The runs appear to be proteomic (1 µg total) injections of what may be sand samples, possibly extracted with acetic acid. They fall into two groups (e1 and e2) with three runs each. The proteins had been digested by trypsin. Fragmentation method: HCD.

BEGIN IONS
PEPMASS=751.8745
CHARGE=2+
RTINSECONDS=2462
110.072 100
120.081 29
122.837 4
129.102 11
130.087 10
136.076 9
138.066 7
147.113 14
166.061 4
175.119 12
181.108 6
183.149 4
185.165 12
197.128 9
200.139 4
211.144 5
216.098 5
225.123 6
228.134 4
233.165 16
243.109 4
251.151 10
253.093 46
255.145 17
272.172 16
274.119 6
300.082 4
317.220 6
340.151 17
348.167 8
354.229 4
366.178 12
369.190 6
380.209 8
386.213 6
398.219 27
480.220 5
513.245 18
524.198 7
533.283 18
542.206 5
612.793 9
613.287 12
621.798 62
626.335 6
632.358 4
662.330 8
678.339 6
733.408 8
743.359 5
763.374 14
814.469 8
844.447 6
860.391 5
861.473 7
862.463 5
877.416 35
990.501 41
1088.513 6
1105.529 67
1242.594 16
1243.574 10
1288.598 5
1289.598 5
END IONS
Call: FLHDLNTEFNPR - 99%
Mods: none | Calculated monoisotopic mass: 1501.7314 Da | Mass error: +2.0 ppm | Matched intensity: 74% | Measured neutral mass: 1501.734 Da | Residues whose order the peaks leave open: none
Peaks accounted for:
y1	175.119
y2	272.172
y3	386.213
y4	533.283
y5	662.330
y6	763.374
y7	877.416
y8	990.501
y9	1105.529
y10	1242.594
y10(2+)	621.798
y11(2+)	678.339
b3	398.219
b4	513.245
b5	626.335
y2-NH3	255.145
y3-NH3	369.190
y7-NH3	860.391
y10-H2O(2+)	612.793
y10-NH3(2+)	613.287
b3-H2O	380.209
a2	233.165
p-NH3(2+)	743.359
internal LN-CO	200.139
internal NT	216.098
internal LN	228.134
internal LH	251.151
internal HD	253.093
internal LHD	366.178
internal HDLN	480.220
Imm-H	110.072
Imm-F	120.081